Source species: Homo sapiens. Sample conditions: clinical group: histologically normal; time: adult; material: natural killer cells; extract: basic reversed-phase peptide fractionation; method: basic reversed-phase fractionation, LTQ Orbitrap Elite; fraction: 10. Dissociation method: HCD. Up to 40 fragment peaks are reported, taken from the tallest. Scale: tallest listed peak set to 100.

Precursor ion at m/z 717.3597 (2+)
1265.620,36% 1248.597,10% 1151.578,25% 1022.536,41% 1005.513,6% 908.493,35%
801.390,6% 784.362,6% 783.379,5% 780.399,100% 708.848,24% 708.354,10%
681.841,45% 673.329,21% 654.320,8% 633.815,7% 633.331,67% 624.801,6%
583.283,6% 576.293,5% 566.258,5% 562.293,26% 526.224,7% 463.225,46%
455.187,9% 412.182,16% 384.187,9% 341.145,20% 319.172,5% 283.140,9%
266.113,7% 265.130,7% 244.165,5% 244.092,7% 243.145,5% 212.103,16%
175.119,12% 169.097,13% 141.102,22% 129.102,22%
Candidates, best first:
  APNENKFAVGSGSR (firm, 99%)
Mods: none; Precursor error: -0.7 ppm; Bond coverage: 11 of 13; From protein: Actin-related protein 2/3 complex subunit 1B (ARPC1B, O15143); Position in protein: 105-118; Species: Homo sapiens; Stretches of unproven order: G10-S11, G12-S13
What each peak is:
* 141.102 = a2
* 169.097 = b2
* 175.119 = y1
* 212.103 = int. PN
* 243.145 = int. NK
* 244.092 = int. NE
* 265.130 = b3-H2O
* 266.113 = b3-NH3
* 283.140 = b3
* 319.172 = y3
* 341.145 = int. PNE
* 384.187 = a4
* 412.182 = b4
* 455.187 = int. PNEN
* 463.225 = y5
* 526.224 = b5
* 562.293 = y6
* 576.293 = y11(2+)
* 583.283 = int. PNENK
* 624.801 = y12-NH3(2+)
* 633.331 = y7
* 654.320 = b6
* 673.329 = y13-NH3(2+)
* 681.841 = y13(2+)
* 708.354 = p-H2O(2+)
* 708.848 = p-NH3(2+)
* 780.399 = y8
* 783.379 = b7-H2O
* 784.362 = b7-NH3
* 801.390 = b7
* 908.493 = y9
* 1005.513 = y10-NH3
* 1022.536 = y10
* 1151.578 = y11
* 1248.597 = y12-NH3
* 1265.620 = y12